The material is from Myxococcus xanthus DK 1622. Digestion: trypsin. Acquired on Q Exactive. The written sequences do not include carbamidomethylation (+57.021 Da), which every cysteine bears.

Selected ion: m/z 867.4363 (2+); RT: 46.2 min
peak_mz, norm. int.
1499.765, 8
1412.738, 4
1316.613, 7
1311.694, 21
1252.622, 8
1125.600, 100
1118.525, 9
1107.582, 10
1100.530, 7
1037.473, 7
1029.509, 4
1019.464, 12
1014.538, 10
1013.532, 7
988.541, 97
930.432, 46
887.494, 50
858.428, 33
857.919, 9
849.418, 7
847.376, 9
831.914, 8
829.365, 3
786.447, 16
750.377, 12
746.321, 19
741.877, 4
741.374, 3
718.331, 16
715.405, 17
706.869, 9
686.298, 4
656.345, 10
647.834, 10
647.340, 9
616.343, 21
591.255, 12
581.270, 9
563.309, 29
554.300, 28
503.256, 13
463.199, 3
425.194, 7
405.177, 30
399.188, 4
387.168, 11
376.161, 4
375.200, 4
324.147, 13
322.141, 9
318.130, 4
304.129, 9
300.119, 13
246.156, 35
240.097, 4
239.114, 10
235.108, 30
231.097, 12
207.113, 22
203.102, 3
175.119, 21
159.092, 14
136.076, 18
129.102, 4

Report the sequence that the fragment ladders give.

The precursor m/z of 867.4363 at charge 2+ translates to a neutral mass of 1732.858 Da.

Take water plus a proton (19.018) as the start and read the y series from the C-terminus:
y1 175.119: +156.101 = R
y2 246.156: +71.037 = A
y3 375.200: +129.044 = E
y4 503.256: +128.056 = Q
y5 616.343: +113.087 = L/I
y6 715.405: +99.062 = V
y7 786.447: +71.042 = A
y8 887.494: +101.047 = T
y9 988.541: +101.047 = T
y10 1125.600: +137.059 = H
y11 1311.694: +186.094 = W
y12 1412.738: +101.044 = T
y13 1499.765: +87.027 = S
Delta (MH+ - last y): 234.10 = a gap that could be A + Y, or F + S, or H + P

b series, reading in from the N-terminus, initial value a proton (1.007):
b2 235.108: +234.101 = a gap that could be A + Y, or F + S, or H + P
b3 322.141: +87.033 = S
b 746.321: +424.180 = an unassigned stretch
b 847.376: +101.055 = T
b 1019.464: +172.088 = a gap that could be A + T
b 1118.525: +99.061 = V

Together the steps give <gap 234.101>STWHTTAVLQEAR, with each open stretch written as its mass. L is written for L/I.

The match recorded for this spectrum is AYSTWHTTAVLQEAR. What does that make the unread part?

AY weighs 234.100, for the gap of 234.101.
The whole peptide comes to 1732.853 Da, against 1732.858 measured.

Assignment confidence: 99%
Peak annotations:
1125.600,y10
988.541,y9
887.494,y8
246.156,y2
858.428,precursor-H2O++
235.108,b2
405.177,b4-H2O
563.309,y10++
554.300,y10-H2O++
207.113,a2
175.119,y1
616.343,y5
1311.694,y11
746.321,b6
136.076,immonium Y
715.405,y6
786.447,y7
718.331,a6
159.092,immonium W
324.147,internal-WH
503.256,y4
1019.464,b9
750.377,y13++
591.255,b5-H2O
1107.582,y10-H2O
647.834,y11-NH3++
656.345,y11++
239.114,internal-HT
647.340,y11-H2O++
304.129,b3-H2O
847.376,b7
1118.525,b10
706.869,y12++
322.141,b3
1499.765,y13
831.914,y14++
425.194,internal-TWH
1100.530,b10-H2O
1412.738,y12
375.200,y3
741.877,y13-NH3++
741.374,y13-H2O++
829.365,b7-H2O
203.102,internal-TT